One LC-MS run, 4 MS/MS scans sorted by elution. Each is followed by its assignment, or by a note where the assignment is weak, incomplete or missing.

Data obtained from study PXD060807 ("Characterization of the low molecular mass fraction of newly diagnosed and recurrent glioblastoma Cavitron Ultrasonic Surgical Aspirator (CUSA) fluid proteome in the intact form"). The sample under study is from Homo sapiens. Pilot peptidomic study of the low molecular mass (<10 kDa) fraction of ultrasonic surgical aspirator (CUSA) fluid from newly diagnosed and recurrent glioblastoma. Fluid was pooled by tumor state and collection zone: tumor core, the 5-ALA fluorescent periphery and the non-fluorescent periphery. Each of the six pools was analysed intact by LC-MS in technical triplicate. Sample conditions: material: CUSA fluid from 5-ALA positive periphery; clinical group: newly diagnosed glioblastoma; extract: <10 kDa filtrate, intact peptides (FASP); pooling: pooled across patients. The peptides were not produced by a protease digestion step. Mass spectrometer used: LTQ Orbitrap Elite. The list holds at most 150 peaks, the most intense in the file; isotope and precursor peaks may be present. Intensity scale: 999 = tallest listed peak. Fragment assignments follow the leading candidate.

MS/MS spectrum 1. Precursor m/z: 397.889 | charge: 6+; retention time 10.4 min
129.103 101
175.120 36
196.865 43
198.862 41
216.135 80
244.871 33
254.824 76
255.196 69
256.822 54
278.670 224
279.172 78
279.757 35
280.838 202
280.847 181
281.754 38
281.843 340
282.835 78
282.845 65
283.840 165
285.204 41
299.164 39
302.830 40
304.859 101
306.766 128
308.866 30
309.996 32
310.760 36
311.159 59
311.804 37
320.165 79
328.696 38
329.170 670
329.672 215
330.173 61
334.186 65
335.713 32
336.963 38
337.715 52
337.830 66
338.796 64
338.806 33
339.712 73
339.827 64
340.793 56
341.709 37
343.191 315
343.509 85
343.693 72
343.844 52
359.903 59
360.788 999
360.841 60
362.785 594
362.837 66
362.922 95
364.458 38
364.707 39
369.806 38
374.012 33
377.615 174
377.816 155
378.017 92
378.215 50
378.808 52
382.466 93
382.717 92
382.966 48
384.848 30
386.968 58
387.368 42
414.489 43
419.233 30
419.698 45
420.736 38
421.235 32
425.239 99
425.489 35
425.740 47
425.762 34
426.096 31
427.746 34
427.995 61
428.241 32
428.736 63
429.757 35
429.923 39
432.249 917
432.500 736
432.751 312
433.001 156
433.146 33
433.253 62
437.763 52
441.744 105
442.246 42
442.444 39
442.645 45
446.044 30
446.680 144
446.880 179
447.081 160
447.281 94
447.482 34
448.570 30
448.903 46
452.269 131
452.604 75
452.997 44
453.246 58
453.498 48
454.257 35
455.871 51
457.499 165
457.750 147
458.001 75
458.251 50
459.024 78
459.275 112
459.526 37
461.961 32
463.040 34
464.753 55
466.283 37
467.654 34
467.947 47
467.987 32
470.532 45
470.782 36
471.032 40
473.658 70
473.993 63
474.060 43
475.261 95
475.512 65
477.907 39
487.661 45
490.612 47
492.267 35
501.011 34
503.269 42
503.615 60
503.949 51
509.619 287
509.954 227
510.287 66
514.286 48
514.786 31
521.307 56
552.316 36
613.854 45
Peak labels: 175.120: y1; 459.275: y3; 278.670: y4 2+; 343.191: y5 2+; 464.753: y7 2+; 514.286: y8 2+; 613.854: y10 2+; 452.269: y11 3+; 490.612: y12 3+; 509.619: y13 3+; 552.316: y14 3+; 285.204: b2; 329.170: b6 2+; 428.736: b8 2+; 343.509: b10 3+; 334.186: y5-H2O 2+; 320.165: b6-H2O 2+; 279.172: y4 2+ M+1; 329.672: b6 2+ M+1; 330.173: b6 2+ M+2; 343.693: y5 2+ M+1; 343.844: b10 3+ M+1; 452.604: y11 3+ M+1; 509.954: y13 3+ M+1; 510.287: y13 3+ M+2; 514.786: y8 2+ M+1
Likeliest peptide: RKAEGDAKGDKAKVKDEPQRR
Probability: 0.99
Modified residues: none
Monoisotopic mass: 2381.2888 Da
Bond coverage: 13 of 20
From protein: Non-histone chromosomal protein HMG-17 (HMGN2, P05204)
Position in protein: 4-24
Protein's organism: Homo sapiens

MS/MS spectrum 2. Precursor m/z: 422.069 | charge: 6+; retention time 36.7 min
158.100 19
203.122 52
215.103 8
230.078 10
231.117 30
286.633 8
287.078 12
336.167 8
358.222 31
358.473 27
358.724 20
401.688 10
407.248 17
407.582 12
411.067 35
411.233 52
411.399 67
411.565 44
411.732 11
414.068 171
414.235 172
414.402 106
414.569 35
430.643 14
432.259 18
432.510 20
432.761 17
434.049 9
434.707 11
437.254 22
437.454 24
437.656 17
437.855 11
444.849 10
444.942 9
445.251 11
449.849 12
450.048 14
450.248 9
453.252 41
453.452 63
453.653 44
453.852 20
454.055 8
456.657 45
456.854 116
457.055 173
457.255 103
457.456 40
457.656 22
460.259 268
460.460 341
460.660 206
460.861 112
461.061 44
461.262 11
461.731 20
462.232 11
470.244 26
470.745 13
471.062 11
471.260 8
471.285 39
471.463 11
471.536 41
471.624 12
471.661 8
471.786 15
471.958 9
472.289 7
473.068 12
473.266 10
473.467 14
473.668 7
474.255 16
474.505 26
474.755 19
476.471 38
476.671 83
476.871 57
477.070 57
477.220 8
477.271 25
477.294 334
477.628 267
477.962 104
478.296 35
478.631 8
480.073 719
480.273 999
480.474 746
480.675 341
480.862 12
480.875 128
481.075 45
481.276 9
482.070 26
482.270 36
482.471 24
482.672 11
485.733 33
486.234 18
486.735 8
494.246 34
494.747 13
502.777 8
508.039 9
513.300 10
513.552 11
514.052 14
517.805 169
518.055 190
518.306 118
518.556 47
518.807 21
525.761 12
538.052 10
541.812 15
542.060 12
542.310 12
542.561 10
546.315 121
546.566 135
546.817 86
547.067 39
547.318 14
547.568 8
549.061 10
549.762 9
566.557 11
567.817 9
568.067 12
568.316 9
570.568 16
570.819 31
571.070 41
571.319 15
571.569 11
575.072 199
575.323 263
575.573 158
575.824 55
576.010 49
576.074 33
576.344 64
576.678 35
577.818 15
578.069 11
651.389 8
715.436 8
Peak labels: 546.315: y9 2+; 407.248: y10 3+; 444.942: y11 3+; 715.436: y12 2+; 477.294: y12 3+; 576.010: y15 3+; 231.117: b2; 401.688: b6 2+; 485.733: b8 2+; 549.762: b9 2+; 477.220: b8-NH3 2+; 203.122: a2; 407.582: y10 3+ M+1; 477.628: y12 3+ M+1; 477.962: y12 3+ M+2; 478.296: y12 3+ M+3; 486.234: b8 2+ M+1; 486.735: b8 2+ M+2; 546.817: y9 2+ M+1; 547.318: y9 2+ M+2; 576.344: y15 3+ M+1; 576.678: y15 3+ M+2
Likeliest peptide: MVDNWRPAQPLKNRQIKASFK
Probability: 0.65

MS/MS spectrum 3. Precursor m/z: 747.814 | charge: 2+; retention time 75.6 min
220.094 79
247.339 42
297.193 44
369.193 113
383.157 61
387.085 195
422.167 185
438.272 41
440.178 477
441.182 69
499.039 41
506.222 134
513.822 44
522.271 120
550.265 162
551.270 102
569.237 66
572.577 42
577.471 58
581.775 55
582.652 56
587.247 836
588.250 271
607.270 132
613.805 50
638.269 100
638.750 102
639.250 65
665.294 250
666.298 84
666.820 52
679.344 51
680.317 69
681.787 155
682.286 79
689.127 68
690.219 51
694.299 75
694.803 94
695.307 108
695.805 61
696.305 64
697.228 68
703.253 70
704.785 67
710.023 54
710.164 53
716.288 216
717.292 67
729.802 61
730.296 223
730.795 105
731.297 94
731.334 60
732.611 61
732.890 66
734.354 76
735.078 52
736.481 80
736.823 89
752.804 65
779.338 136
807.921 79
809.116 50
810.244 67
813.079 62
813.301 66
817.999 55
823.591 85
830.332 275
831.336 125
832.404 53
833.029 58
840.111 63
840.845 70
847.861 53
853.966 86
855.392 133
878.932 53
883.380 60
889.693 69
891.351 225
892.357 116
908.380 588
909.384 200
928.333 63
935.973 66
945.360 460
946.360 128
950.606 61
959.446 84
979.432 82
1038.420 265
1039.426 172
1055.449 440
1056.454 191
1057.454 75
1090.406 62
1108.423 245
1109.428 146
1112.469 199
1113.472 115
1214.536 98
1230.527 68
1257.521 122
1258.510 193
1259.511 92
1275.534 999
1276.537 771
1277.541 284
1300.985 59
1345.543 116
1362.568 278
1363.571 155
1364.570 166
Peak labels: 220.094: y2; 383.157: y3; 440.178: y4; 587.247: y5; 716.288: y6; 830.332: y7; 945.360: y8; 1108.423: y9; 550.265: b4; 665.294: b5; 779.338: b6; 908.380: b7; 1055.449: b8; 1112.469: b9; 1275.534: b10; 1362.568: b11; 422.167: y4-H2O; 569.237: y5-H2O; 813.301: y7-NH3; 928.333: y8-NH3; 1090.406: y9-H2O; 369.193: b3-H2O; 891.351: b7-NH3; 1038.420: b8-NH3; 1257.521: b10-H2O; 1258.510: b10-NH3; 1345.543: b11-NH3; 522.271: a4; 441.182: y4 M+1; 551.270: b4 M+1; 588.250: y5 M+1; 666.298: b5 M+1; 717.292: y6 M+1; 831.336: y7 M+1; 892.357: b7-NH3 M+1; 909.384: b7 M+1; 946.360: y8 M+1; 1039.426: b8-NH3 M+1; 1056.454: b8 M+1; 1057.454: b8 M+2; 1109.428: y9 M+1; 1113.472: b9 M+1; 1259.511: b10-NH3 M+1; 1276.537: b10 M+1; 1277.541: b10 M+2; 1363.571: b11 M+1; 1364.570: b11 M+2
Likeliest peptide: ISWYDNEFGYSN
Probability: 0.99
Modified residues: none
Monoisotopic mass: 1493.6099 Da
Bond coverage: 9 of 11
From protein: Glyceraldehyde-3-phosphate dehydrogenase (GAPDH, P04406)
Position in protein: 311-322
Protein's organism: Homo sapiens

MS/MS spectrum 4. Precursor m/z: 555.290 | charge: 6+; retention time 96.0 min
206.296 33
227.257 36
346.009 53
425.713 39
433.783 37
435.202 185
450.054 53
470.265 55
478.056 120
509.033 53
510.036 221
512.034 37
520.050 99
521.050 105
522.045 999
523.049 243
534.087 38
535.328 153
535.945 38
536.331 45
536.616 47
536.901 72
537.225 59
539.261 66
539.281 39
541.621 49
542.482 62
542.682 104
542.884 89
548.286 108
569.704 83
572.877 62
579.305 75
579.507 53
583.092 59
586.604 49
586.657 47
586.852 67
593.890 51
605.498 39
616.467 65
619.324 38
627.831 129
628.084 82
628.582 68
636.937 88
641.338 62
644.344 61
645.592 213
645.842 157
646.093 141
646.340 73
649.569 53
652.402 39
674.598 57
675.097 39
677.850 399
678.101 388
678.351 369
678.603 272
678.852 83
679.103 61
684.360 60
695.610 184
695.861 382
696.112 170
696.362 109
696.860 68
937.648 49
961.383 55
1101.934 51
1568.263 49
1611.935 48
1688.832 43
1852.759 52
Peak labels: no ion series assigned
Likeliest peptide: unknown